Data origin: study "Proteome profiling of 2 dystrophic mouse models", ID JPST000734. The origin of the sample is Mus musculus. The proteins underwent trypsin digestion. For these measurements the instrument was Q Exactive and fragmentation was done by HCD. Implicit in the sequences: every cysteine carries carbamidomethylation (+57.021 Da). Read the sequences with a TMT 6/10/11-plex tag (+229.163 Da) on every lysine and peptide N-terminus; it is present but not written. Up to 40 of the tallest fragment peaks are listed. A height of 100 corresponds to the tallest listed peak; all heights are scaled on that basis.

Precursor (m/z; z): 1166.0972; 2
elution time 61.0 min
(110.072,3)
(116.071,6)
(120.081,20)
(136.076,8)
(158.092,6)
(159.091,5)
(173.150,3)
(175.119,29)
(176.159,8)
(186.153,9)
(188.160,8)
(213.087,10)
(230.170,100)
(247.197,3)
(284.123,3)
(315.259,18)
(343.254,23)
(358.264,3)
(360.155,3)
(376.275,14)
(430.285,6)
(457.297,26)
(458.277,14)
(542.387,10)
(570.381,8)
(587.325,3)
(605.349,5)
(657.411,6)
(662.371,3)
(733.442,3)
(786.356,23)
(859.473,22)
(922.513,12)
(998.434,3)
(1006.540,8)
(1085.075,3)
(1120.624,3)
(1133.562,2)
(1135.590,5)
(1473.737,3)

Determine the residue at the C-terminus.
R, that is, arginine.

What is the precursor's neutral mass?
In daltons, 2330.180, from (m/z − 1.00728) × 2.

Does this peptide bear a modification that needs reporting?
Modifications to report: none.

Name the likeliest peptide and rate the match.
INLSSDFLITPDFYWDR [very high, 99%]

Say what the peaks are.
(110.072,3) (?)
(116.071,6) (?)
(120.081,20) (imm. F)
(136.076,8) (imm. Y)
(158.092,6) (y(1)-NH3)
(159.091,5) (imm. W)
(173.150,3) (?)
(175.119,29) (y(1))
(176.159,8) (?)
(186.153,9) (?)
(188.160,8) (?)
(213.087,10) (internal PD)
(230.170,100) (intact tag)
(247.197,3) (?)
(284.123,3) (?)
(315.259,18) (a(1))
(343.254,23) (b(1))
(358.264,3) (?)
(360.155,3) (internal PDF)
(376.275,14) (?)
(430.285,6) (?)
(457.297,26) (b(2))
(458.277,14) (?)
(542.387,10) (a(3))
(570.381,8) (b(3))
(587.325,3) (?)
(605.349,5) (?)
(657.411,6) (b(4))
(662.371,3) (?)
(733.442,3) (?)
(786.356,23) (y(5))
(859.473,22) (b(6))
(922.513,12) (?)
(998.434,3) (y(7))
(1006.540,8) (b(7))
(1085.075,3) (?)
(1120.624,3) (?)
(1133.562,2) (?)
(1135.590,5) (?)
(1473.737,3) (?)

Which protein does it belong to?
Required for meiotic nuclear division protein 1 homolog (Rmnd1, Q8CI78), residues 364 to 380.

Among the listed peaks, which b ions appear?
b1, b2, b3, b4, b6 and b7.

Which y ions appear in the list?
y1, y5 and y7.

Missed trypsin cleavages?
Count: 0.